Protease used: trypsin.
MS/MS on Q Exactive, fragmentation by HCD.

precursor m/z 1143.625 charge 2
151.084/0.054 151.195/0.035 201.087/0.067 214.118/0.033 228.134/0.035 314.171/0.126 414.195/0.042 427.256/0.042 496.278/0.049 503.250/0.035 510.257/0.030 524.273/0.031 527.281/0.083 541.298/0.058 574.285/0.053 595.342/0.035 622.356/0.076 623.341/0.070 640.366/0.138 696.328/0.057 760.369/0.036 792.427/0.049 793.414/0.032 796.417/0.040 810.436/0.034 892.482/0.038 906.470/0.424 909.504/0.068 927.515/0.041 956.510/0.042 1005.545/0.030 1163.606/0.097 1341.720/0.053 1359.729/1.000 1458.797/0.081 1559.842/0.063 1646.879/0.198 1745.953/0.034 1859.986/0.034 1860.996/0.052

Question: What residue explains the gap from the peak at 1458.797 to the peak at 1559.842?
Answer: The two peaks differ by 101.045; this matches threonine (T), residue mass 101.048.

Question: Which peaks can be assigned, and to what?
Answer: b2 = 201.087 | internal NV = 214.118 | internal IN = 228.134 | b3 = 314.171 | b4 = 427.256 | internal PIYE = 503.250 | b5-NH3 = 524.273 | b5 = 541.298 | internal PIYEA = 574.285 | b6-H2O = 622.356 | b6-NH3 = 623.341 | b6 = 640.366 | y5 = 696.328 | internal PIYEAW = 760.369 | b8-H2O = 810.436 | y7 = 906.470 | b9-H2O = 909.504 | b9 = 927.515 | y8 = 1005.545 | y10 = 1163.606 | y12-H2O = 1341.720 | y12 = 1359.729 | y13 = 1458.797 | y14 = 1559.842 | y15 = 1646.879 | y16 = 1745.953 | y17 = 1859.986 | y17 13C = 1860.996

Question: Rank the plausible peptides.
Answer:
* EAIINVSTVPVGTVPIYEAWK: 0.99

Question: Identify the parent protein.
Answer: Phosphomethylpyrimidine synthase (thiC, O67259), residues 123 to 143.